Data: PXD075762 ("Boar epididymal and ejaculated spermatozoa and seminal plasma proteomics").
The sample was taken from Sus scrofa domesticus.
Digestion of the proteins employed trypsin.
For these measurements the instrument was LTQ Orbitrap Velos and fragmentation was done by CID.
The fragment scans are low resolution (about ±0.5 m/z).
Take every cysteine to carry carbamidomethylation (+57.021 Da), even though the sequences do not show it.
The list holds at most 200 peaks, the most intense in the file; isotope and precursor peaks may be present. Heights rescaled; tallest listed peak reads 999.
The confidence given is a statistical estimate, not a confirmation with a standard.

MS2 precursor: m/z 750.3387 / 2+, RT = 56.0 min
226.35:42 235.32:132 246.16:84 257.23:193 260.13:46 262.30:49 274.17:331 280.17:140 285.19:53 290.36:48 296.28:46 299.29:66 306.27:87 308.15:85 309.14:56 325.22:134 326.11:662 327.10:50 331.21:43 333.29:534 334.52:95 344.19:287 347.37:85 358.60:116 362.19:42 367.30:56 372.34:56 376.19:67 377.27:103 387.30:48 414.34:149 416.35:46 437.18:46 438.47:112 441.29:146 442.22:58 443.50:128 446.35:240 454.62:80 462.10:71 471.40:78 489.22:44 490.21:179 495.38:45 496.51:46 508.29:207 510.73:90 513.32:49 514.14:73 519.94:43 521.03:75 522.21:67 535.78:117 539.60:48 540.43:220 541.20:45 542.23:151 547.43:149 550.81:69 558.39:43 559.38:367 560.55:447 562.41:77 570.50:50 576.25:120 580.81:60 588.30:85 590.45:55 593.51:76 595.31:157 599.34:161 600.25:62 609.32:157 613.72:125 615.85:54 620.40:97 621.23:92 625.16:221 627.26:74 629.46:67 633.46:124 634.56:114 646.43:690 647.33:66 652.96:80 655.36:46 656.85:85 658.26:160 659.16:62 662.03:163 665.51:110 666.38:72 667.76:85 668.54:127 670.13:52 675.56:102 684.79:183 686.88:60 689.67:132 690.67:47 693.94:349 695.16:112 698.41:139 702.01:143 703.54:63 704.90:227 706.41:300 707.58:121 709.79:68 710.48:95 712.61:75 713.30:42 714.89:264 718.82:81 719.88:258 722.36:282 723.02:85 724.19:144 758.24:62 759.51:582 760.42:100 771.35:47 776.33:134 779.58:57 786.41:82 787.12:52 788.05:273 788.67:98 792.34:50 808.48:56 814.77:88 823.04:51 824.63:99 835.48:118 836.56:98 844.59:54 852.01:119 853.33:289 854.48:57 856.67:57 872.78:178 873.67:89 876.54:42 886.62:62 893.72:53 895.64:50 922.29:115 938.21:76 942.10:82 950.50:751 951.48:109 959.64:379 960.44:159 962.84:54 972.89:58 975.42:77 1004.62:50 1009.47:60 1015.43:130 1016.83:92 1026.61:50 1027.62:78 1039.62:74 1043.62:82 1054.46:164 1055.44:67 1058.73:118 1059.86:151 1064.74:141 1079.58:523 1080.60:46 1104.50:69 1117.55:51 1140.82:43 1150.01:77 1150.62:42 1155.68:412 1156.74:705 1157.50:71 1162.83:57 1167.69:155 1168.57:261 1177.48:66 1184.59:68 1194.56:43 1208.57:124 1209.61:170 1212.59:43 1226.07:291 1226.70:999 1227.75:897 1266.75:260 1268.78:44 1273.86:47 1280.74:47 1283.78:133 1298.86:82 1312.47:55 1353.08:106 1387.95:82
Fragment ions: 333.29 = y3, 446.35 = y4, 559.38 = y5, 706.41 = y6, 835.48 = y7, 950.50 = y8, 1079.58 = y9, 540.43 = y9++, 1226.70 = y10, 693.94 = y11++, 274.17 = b2, 1054.46 = b8, 1208.57 = y10-H2O, 1209.61 = y10-NH3, 776.33 = b6-H2O, 246.16 = a2, 707.58 = y6 isotope, 951.48 = y8 isotope, 1055.44 = b8 isotope, 1080.60 = y9 isotope, 1227.75 = y10 isotope
Call: ICFEDEM[Oxidation]LIGEK (prob. 0.99)
PTMs: oxidation on M7
Theoretical neutral mass: 1498.6684 Da
Precursor mass error: -3.7 ppm
Share of listed intensity explained: 25%
Measured neutral mass: 1498.663 Da
Residues the ladder does not order: G10-K12